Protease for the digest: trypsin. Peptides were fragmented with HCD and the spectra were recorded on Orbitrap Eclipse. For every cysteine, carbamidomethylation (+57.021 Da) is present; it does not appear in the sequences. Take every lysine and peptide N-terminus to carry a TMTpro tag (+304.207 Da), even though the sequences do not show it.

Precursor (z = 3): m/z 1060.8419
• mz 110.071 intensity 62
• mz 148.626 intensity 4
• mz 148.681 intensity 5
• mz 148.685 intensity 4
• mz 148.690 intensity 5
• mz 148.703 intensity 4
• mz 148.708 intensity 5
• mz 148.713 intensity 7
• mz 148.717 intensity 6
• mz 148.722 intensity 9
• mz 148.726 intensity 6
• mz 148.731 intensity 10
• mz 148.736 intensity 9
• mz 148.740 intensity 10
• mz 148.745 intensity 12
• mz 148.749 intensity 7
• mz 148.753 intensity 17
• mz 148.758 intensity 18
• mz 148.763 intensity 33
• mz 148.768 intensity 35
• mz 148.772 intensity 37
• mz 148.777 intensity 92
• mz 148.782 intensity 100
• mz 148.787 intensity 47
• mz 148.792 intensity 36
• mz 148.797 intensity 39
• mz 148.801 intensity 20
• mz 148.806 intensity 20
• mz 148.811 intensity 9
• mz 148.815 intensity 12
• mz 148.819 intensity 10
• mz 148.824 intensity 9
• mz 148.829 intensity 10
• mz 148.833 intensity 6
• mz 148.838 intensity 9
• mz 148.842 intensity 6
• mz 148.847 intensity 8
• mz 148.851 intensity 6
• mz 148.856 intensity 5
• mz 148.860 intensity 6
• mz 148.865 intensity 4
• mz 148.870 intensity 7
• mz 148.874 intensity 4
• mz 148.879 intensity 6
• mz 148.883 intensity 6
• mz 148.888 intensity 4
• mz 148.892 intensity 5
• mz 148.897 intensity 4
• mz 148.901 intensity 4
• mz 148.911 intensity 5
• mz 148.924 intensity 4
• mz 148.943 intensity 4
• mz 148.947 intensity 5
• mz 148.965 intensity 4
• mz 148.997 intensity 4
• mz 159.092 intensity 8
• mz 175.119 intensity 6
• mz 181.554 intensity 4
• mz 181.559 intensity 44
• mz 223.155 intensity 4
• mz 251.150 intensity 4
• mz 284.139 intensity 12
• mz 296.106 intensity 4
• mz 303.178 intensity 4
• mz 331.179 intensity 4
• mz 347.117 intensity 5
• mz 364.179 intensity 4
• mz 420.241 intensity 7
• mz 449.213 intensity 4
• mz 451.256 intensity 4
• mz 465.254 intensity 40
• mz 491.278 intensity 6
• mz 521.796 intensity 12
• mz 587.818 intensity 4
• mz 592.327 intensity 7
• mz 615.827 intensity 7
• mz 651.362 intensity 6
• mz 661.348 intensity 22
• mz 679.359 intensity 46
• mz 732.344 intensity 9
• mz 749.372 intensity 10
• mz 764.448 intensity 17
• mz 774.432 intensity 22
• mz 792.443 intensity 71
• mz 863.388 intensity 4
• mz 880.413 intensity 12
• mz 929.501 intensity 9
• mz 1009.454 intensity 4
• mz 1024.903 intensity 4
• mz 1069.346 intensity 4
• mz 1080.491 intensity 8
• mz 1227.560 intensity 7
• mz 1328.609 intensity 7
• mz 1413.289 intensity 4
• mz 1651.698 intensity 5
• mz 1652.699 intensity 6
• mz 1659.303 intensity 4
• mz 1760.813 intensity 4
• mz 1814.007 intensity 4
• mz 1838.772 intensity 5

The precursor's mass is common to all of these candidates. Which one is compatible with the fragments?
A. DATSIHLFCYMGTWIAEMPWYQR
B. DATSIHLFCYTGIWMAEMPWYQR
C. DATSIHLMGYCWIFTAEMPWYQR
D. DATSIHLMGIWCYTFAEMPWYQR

D, namely DATSIHLMGIWCYTFAEMPWYQR.

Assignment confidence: almost certain, 99%
Identified fragments: 110.071 -> imm H, 159.092 -> imm W, 175.119 -> y1, 303.178 -> y2, 420.241 -> b1, 449.213 -> y3-NH3, 465.254 -> b6²⁺, 491.278 -> b2, 521.796 -> b7²⁺, 592.327 -> b3, 615.827 -> b9²⁺, 651.362 -> a4, 661.348 -> b4-H2O, 679.359 -> b4, 732.344 -> y5-NH3, 749.372 -> y5, 764.448 -> a5, 774.432 -> b5-H2O, 792.443 -> b5, 863.388 -> y6-NH3, 880.413 -> y6, 929.501 -> b6, 1009.454 -> y7, 1080.491 -> y8, 1227.560 -> y9, 1328.609 -> y10, 1651.698 -> y12, 1652.699 -> y12 13C